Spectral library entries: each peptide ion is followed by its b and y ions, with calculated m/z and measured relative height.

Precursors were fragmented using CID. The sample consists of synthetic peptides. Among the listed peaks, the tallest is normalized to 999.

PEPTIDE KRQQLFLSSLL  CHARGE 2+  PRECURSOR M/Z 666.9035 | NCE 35
(245.19) 20 <y2>
(285.20) 10 <b2>
(401.24) 30 <b6 2+>
(413.26) 20 <b3>
(419.25) 30 <y4>
(457.78) 100 <b7 2+>
(501.30) 140 <b8 2+>
(532.33) 50 <y5>
(541.32) 40 <b4>
(544.81) 230 <b9 2+>
(601.36) 999 <b10 2+>
(602.86) 120 <y10 2+>
(654.40) 110 <b5>
(679.40) 10 <y6>
(792.49) 20 <y7>
(801.47) 140 <b6>
(914.56) 200 <b7>
(1001.59) 50 <b8>
(1088.62) 40 <b9>
(1201.71) 10 <b10>
(1204.70) 20 <y10>

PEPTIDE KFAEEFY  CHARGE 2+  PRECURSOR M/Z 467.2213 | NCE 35
(182.08) 450 <y1>
(276.17) 30 <b2>
(329.15) 230 <y2>
(347.21) 50 <b3>
(376.68) 30 <b6 2+>
(458.19) 549 <y3>
(476.25) 80 <b4>
(587.23) 40 <y4>
(605.29) 240 <b5>
(658.27) 90 <y5>
(752.36) 999 <b6>
(805.34) 30 <y6>

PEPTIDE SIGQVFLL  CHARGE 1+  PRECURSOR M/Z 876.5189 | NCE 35
(386.20) 60 <b4>
(392.25) 20 <y3>
(485.27) 290 <b5>
(491.32) 60 <y4>
(619.38) 20 <y5>
(632.34) 440 <b6>
(676.40) 140 <y6>
(745.42) 999 <b7>

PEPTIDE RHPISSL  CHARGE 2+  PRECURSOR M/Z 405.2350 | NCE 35
(132.10) 90 <y1>
(219.13) 280 <y2>
(252.66) 140 <b4 2+>
(294.17) 609 <b2>
(296.17) 210 <b5 2+>
(306.17) 370 <y3>
(327.18) 50 <y6 2+>
(339.69) 440 <b6 2+>
(391.22) 60 <b3>
(504.30) 999 <b4>
(516.30) 679 <y5>
(591.34) 320 <b5>
(678.37) 200 <b6>